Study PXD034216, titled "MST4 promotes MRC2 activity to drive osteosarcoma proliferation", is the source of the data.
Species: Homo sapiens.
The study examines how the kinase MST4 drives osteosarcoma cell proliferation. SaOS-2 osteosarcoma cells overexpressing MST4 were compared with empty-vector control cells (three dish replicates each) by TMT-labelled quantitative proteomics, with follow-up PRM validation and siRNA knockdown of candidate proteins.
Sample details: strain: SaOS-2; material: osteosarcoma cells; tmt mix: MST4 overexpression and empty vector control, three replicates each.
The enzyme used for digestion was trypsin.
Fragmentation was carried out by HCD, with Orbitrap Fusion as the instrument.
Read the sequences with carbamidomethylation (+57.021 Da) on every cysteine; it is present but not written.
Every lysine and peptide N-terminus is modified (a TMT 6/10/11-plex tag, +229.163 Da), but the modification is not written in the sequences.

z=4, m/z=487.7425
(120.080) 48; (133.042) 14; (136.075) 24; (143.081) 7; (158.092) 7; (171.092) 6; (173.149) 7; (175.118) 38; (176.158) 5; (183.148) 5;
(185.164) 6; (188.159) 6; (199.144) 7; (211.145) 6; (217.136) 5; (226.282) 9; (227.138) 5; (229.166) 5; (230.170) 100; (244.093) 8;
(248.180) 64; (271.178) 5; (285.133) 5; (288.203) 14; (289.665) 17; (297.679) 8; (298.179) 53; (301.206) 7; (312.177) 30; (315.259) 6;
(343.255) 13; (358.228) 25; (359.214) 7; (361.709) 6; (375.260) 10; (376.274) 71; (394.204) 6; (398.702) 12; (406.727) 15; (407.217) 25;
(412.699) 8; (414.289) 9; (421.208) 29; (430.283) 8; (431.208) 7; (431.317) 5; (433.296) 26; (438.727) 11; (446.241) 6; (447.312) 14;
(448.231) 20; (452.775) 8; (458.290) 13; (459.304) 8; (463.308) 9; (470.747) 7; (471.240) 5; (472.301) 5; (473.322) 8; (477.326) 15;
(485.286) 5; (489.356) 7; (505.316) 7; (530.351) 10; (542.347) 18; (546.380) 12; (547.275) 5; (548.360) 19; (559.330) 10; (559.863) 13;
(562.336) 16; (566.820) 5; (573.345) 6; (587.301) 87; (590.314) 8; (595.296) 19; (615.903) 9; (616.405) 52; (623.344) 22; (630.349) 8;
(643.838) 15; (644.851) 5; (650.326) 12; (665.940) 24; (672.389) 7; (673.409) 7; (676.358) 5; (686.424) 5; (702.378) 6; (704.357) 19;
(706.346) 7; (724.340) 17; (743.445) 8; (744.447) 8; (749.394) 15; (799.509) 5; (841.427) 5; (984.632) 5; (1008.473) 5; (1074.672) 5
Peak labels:
ion	m/z
y1 +R	175.118
y2 +I	288.203
y3 +C	448.231
y4 +F	595.296
y5 +E	724.340
y6(2+) +H	431.208
y7 +F	1008.473
b1 +L	343.255
b2 +S	430.283
b3 +C	590.314
b4 +N	704.357
b5 +H	841.427
b5(2+)	421.208
b6(2+) +V	470.747
y1-NH3	158.092
y2-NH3	271.178
y5-H2O	706.346
b5-NH3(2+)	412.699
a1	315.259
a4	676.358
imm(F)	120.080
imm(C(cam))	133.042
whole tag	230.170
Peptide: LSCNHVFHEFCIR
Certainty: 99%
Mods: only the fixed ones
Bonds covered: 12 of 12
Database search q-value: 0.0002
Neutral mass: 1946.941 Da
Residues whose order the peaks leave open: none